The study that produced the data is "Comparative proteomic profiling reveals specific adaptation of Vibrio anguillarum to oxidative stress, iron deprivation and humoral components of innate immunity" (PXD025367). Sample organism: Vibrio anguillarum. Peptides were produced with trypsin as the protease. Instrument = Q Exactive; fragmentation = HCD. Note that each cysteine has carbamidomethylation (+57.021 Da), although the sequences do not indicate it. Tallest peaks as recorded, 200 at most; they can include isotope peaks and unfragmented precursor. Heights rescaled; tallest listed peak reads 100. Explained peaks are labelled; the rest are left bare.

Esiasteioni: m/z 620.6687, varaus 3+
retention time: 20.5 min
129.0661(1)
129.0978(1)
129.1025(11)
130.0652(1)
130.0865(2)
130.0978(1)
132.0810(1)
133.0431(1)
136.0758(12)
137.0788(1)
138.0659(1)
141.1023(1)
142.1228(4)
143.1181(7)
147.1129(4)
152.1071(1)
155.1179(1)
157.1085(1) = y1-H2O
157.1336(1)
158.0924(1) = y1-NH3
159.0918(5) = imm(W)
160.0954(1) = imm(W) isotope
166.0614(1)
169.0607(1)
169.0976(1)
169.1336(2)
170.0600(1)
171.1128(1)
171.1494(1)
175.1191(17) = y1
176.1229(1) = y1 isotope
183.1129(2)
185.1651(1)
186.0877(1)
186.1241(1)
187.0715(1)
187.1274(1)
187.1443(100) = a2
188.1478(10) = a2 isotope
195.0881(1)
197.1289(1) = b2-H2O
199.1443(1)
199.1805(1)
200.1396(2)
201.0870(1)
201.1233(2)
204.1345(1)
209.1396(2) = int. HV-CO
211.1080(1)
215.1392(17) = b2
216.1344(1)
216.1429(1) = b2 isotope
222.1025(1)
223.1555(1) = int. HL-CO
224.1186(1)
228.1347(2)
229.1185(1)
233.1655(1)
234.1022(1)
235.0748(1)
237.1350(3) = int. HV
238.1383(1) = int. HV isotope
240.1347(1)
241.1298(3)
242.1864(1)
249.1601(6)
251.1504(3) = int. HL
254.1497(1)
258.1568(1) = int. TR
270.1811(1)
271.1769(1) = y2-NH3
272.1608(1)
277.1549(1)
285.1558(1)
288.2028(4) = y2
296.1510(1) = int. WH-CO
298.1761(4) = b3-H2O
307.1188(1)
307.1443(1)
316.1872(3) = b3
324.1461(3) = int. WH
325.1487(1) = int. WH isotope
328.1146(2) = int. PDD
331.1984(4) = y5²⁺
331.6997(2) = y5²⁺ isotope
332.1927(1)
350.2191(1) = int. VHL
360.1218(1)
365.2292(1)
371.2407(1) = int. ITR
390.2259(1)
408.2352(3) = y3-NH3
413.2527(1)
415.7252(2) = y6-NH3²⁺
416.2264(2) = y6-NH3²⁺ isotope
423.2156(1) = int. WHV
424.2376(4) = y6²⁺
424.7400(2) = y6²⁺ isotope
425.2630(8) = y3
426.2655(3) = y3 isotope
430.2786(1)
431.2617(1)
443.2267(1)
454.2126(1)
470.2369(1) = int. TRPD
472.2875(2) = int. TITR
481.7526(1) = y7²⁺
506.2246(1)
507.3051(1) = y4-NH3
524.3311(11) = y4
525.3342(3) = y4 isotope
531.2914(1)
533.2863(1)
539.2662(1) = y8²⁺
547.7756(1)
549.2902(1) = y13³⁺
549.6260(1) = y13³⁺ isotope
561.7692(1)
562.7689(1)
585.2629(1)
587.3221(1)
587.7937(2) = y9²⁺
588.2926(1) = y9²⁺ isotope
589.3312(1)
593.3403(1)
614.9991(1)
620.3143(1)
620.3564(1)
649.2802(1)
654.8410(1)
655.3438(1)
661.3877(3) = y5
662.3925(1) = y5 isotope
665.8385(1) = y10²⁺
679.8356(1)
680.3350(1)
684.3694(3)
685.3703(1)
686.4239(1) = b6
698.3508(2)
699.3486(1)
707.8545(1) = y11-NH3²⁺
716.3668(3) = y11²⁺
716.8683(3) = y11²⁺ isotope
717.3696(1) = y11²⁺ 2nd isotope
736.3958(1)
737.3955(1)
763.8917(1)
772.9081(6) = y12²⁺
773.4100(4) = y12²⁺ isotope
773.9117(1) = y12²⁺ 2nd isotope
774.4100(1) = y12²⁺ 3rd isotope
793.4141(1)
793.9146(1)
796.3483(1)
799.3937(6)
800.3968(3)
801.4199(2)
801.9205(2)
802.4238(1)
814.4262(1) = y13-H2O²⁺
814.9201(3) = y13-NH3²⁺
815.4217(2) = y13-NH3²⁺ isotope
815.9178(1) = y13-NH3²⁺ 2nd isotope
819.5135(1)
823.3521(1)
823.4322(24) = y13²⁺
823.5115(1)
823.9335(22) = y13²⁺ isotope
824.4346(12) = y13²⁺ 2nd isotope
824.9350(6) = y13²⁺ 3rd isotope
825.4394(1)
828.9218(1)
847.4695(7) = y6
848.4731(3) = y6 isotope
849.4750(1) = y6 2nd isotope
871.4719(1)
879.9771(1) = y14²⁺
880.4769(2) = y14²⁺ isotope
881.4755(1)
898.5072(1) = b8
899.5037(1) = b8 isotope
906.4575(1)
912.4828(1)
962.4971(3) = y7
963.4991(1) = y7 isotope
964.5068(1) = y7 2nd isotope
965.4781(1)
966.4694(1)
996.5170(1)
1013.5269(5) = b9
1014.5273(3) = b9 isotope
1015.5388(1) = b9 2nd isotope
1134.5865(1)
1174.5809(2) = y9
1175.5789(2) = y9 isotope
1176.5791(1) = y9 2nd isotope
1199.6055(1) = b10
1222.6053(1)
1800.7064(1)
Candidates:
1. TLTITRPDDWHVHLR (99%)
PTMs: none | Formula: C83H130N26O23 | Monoisotopic mass: 1858.9802 Da | Precursor mass error: +2.2 ppm | Intensity explained: 73% | Bonds covered: 14 of 14 | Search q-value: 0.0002 | Protein: Dihydroorotase (pyrC, A0AAW4AQE6) | Protein positions: 3-17 | Protein's organism: Vibrio anguillarum | Measured neutral mass: 1858.984 Da | Order not fixed by the main ion series: none